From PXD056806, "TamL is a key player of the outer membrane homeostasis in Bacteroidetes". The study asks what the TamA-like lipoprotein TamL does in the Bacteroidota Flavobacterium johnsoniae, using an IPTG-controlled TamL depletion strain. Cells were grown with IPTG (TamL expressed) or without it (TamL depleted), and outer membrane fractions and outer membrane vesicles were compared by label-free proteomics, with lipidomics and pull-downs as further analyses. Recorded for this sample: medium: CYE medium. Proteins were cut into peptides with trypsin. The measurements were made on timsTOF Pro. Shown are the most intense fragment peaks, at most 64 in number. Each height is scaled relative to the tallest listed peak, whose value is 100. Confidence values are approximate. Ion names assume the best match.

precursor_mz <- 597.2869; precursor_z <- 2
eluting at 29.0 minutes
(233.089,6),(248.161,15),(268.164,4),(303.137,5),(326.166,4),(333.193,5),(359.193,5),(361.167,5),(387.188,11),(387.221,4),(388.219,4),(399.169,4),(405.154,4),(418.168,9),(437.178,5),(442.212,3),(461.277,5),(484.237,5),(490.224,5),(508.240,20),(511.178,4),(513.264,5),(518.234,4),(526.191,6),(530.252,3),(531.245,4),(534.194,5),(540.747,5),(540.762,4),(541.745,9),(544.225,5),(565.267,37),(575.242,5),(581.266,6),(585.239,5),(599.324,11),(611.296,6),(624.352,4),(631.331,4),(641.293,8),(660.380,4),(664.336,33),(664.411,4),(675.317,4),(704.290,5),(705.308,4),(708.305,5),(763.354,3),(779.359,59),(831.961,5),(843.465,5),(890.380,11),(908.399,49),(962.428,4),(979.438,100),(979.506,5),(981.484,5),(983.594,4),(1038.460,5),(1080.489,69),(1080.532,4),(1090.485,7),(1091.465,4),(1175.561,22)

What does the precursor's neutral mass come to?
It is 1192.559 Da, since (m/z − 1.00728) × 2 gives that value.

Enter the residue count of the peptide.
11 amino acid residues.

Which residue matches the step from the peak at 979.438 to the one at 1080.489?
The difference is 101.051, which corresponds to threonine (T), residue mass 101.048.

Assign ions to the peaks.
y2 at 248.161 | b3-H2O at 268.164 | y3-H2O at 359.193 | y9²⁺ at 490.224 | y4 at 508.240 | b5 at 530.252 | y10²⁺ at 540.747 | y5 at 565.267 | b6-H2O at 611.296 | y6 at 664.336 | y7 at 779.359 | y8-H2O at 890.380 | y8 at 908.399 | y9-NH3 at 962.428 | y9 at 979.438 | y10 at 1080.489

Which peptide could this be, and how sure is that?
ITAEDVGMETK - very strong